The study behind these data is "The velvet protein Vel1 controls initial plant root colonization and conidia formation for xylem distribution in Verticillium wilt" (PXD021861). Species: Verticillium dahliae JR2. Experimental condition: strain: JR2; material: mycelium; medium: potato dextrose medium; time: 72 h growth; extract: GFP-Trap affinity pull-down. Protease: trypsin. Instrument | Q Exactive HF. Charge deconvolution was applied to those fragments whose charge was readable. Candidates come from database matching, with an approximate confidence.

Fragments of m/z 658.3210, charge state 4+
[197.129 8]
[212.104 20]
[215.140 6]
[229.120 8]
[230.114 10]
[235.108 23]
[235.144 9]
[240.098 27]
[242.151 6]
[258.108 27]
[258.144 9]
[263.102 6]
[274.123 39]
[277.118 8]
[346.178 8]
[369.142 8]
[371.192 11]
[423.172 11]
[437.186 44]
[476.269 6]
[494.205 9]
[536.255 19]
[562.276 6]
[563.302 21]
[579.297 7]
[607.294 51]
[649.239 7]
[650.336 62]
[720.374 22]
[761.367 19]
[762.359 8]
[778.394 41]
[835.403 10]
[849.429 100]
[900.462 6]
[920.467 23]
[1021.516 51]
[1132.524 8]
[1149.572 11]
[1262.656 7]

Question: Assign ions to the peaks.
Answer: 476.269 is y4, 563.302 is y5, 650.336 is y6, 778.394 is y7, 849.429 is y8, 920.467 is y9, 1021.516 is y10, 1149.572 is y11, 1262.656 is y12, 274.123 is b2, 437.186 is b3, 536.255 is b4, 607.294 is b5, 720.374 is b6, 835.403 is b7, 258.144 is y2-18, 761.367 is y7-17, 579.297 is a5, 212.104 is int. QT-18, 229.120 is int. LD, 230.114 is int. QT, 235.108 is int. DF-28, 240.098 is int. EQ-18, 242.151 is int. IQ, 258.108 is int. EQ, 263.102 is int. DF, 277.118 is int. FE, 371.192 is int. QEI, 423.172 is int. C[+57.0215]YV, 494.205 is int. C[+57.0215]YVA

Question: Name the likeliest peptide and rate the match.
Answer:
- LC[+57.0215]YVALDFEQEIQTAAQSSSLEK (confidence 0.99)